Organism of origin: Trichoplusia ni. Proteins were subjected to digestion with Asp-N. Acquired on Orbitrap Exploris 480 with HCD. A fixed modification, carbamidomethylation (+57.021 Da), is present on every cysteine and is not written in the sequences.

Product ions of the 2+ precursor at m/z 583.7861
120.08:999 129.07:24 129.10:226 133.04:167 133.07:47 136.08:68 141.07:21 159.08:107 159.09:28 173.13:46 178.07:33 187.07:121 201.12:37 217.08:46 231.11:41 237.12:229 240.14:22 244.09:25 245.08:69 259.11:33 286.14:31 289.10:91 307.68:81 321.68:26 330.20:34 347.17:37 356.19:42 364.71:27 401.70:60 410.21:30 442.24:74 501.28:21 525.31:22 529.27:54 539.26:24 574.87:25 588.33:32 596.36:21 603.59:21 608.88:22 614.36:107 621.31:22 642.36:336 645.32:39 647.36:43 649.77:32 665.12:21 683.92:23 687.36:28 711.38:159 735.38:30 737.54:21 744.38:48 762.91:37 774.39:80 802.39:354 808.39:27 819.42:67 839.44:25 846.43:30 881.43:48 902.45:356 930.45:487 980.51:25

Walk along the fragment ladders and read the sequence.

A precursor at m/z 583.7861 with charge 2+ means a neutral mass of 1165.558 Da.

Here is the y series, read from the C-terminus and starting from water plus a proton (19.018):
y2 237.12: +218.10 = perhaps A + F (order unknown)
y(n) 881.43: +644.31 = a stretch of undetermined residues
y(n) 980.51: +99.08 = V
Remaining mass between the last y ion and MH+: 186.05 = perhaps A + D, or E + G (order unknown)

b ions: N-terminus first, starting mass one proton (1.007):
b(n) 187.07: +186.06 = perhaps W, or A + D, or E + G (order unknown)
b(n) 286.14: +99.07 = V
b(n) 442.24: +156.10 = R
b(n) 529.27: +87.03 = S
b(n) 642.36: +113.09 = L/I
b(n) 802.39: +160.03 = C(+57.02)
b(n) 930.45: +128.06 = Q
From the end of the b ladder to the whole peptide (MH+, less water): 218.10 = perhaps A + F (order unknown)

Combined: (186.06 Da)VRSLCQ(218.10 Da). These steps give only the mass of each gap. L = Leu or Ile.

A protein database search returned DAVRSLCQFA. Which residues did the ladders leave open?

DA accounts for the 186.06 gap (calc. 186.064).
FA accounts for the 218.10 gap (calc. 218.106).
Peptide mass: 1165.555 Da (calculated).

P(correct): 99%
Peak labels:
120.08,imm F
133.04,imm C(cam)
159.08,a2
173.13,internal-SL-CO
187.07,b2
201.12,internal-SL
237.12,y2
286.14,b3
289.10,internal-CQ
321.68,b6^2+
347.17,y3-H2O
401.70,b7^2+
442.24,b4
501.28,a5
529.27,b5
539.26,b9^2+
614.36,a6
642.36,b6
774.39,a7
802.39,b7
881.43,y7
902.45,a8
930.45,b8
980.51,y8